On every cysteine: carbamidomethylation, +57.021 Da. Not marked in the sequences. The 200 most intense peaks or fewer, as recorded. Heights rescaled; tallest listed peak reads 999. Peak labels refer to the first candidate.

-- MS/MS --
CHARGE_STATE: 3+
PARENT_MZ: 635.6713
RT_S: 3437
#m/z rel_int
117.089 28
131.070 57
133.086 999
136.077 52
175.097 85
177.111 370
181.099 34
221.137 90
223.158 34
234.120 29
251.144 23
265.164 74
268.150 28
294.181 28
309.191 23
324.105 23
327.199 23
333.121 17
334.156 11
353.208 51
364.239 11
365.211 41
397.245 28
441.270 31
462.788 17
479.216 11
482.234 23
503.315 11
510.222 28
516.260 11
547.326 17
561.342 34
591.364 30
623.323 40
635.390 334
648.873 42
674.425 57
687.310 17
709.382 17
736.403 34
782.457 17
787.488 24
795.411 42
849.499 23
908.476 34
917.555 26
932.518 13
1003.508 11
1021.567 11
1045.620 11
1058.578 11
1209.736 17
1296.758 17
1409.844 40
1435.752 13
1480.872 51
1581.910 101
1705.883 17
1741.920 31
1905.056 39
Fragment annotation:
imm(Y): 136.077
y2: 294.181
b2: 324.105
y8 2+: 462.788
y5: 561.342
y12 2+: 648.873
y6: 674.425
y15-H2O 2+: 782.457
y12: 1296.758
y13: 1409.844
y14: 1480.872
y15: 1581.910
y16: 1741.920
Sequence: YCTAISGDLHILPVAFK
Match confidence: good, 90%
Elemental formula: C88H137N21O24S
Calculated monoisotopic mass: 1903.9866 Da
Cleavages seen: 9 of 16
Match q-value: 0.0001
Neutral mass: 1903.992 Da

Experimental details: This sample is of Mus musculus origin. Experimental condition: material: liver. The peptides result from digestion with trypsin. For these measurements the instrument was TripleTOF 5600.